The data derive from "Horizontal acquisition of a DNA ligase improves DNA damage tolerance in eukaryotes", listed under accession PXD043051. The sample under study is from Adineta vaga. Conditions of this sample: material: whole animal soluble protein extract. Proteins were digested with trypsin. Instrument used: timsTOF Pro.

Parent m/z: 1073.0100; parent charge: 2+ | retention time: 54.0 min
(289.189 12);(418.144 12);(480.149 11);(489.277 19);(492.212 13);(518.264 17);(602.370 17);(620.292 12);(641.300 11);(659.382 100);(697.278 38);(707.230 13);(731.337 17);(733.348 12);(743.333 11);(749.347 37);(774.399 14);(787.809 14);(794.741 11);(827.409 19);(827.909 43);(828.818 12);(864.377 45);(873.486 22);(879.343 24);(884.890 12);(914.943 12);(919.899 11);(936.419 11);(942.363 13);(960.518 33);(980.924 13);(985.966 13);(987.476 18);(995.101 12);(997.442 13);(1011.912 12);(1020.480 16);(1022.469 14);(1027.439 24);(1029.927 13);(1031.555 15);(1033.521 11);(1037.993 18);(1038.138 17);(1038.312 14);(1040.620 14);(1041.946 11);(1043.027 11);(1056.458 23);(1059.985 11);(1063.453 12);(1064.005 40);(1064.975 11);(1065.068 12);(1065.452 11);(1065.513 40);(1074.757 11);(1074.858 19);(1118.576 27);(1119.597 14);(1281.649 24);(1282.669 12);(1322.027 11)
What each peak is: y6 (659.38) | b8 (864.38) | p-H2O^2 (1064.01) | b7 (749.35) | y9 (960.52) | y11 (1118.58) | y12 (1281.65) | b9 (1027.44) | y8 (873.49) | y15^2 (827.41) | y4 (489.28) | b7-H2O (731.34) | y5 (602.37) | y10 (1031.56) | y7 (774.40) | b19^2 (985.97) | b5 (492.21) | b6 (620.29)
Rank 1: ATFGDKEDYSASVDGLNSLR, 99%
Modified residues: none
Precursor error: +1.5 ppm
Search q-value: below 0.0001
Residues the ladder does not order: A1-D5, N17-L19